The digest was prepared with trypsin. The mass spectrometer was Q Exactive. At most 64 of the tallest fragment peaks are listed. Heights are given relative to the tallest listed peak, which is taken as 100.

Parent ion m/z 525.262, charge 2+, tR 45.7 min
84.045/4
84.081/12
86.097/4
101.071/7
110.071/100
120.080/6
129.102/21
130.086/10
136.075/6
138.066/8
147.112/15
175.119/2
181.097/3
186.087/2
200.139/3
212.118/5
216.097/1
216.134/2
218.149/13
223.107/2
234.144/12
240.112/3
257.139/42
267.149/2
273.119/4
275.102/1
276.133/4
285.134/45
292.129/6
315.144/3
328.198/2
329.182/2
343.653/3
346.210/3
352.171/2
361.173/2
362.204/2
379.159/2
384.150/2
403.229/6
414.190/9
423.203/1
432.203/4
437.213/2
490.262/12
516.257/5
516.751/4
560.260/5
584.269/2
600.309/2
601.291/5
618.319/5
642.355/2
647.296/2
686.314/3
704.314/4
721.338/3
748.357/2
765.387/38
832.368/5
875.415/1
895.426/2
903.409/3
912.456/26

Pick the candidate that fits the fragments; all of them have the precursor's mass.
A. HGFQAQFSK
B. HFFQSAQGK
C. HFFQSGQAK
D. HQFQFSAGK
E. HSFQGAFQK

Chosen: C (HFFQSGQAK).

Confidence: 0.99
Marked peaks: 84.05 imm(Q-NH3); 84.08 imm(K-NH3); 101.07 imm(Q); 110.07 imm(H); 120.08 imm(F); 129.10 y1-H2O; 130.09 y1-NH3; 147.11 y1; 186.09 internal GQ; 200.14 y2-H2O; 216.10 internal QS; 218.15 y2; 257.14 a2; 273.12 internal QSG; 276.13 internal FQ; 285.13 b2; 315.14 b5-H2O++; 328.20 y3-H2O; 329.18 y3-NH3; 343.65 b6-H2O++; 346.21 y3; 403.23 y4; 414.19 b3-H2O; 423.20 internal FFQ; 432.20 b3; 490.26 y5; 516.26 precursor-H2O++; 516.75 precursor-NH3++; 560.26 b4; 600.31 y6-H2O; 601.29 y6-NH3; 618.32 y6; 647.30 b5; 704.31 b6; 748.36 y7-NH3; 765.39 y7; 832.37 b7; 875.42 a8; 895.43 y8-NH3; 903.41 b8; 912.46 y8